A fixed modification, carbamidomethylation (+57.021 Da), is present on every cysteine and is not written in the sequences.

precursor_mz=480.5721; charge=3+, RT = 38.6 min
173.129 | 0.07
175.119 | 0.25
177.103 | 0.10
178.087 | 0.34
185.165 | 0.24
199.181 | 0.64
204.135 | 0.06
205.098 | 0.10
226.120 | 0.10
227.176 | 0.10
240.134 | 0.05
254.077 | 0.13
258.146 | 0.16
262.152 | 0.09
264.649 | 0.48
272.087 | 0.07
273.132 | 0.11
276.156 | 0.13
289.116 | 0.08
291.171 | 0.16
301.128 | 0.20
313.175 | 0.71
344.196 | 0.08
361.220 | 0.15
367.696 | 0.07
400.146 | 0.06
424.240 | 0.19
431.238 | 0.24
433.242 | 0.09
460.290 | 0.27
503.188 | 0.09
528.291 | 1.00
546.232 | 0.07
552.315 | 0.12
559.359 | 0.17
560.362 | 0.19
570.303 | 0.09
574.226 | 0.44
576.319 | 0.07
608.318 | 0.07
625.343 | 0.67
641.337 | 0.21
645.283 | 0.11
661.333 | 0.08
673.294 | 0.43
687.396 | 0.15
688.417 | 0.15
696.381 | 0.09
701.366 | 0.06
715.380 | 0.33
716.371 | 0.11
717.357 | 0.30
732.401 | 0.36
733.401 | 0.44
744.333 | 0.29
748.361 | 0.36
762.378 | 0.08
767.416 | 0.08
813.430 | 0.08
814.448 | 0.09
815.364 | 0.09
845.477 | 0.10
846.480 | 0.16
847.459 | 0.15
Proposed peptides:
* HYSDAVAAPPGAAGR | near certain, 99%
Molecular formula: C62H94N20O20 | Intensity explained: 43% | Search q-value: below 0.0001 | Source protein: Vinculin (A0A8R2M8N6) | Protein positions: 498-512 | Taxon: Bombyx mori | Measured neutral mass: 1438.694 Da | Order not shown by the fragments: H1-Y2, S3-D4, G11-G14
Interpreted peaks: 175.119 y1, 226.120 internal PGA, 240.134 internal AAP, 264.649 y6^2, 273.132 a2, 301.128 b2, 313.175 y7^2, 431.238 y5, 503.188 b4, 528.291 y6, 546.232 a5, 574.226 b5, 608.318 y7-NH3, 625.343 y7, 673.294 b6, 696.381 y8, 744.333 b7, 767.416 y9, 815.364 b8

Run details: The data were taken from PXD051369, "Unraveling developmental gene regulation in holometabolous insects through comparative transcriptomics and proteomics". This sample is of Bombyx mori origin. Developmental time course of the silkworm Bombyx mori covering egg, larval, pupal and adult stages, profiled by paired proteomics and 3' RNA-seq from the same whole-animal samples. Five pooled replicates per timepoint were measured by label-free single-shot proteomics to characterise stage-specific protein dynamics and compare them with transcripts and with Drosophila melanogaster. Recorded for this sample: material: whole animal; time: pupa, day 3 post-pupation; stage: pupa. Protease used: trypsin. Measured on Orbitrap Exploris 480 (HCD).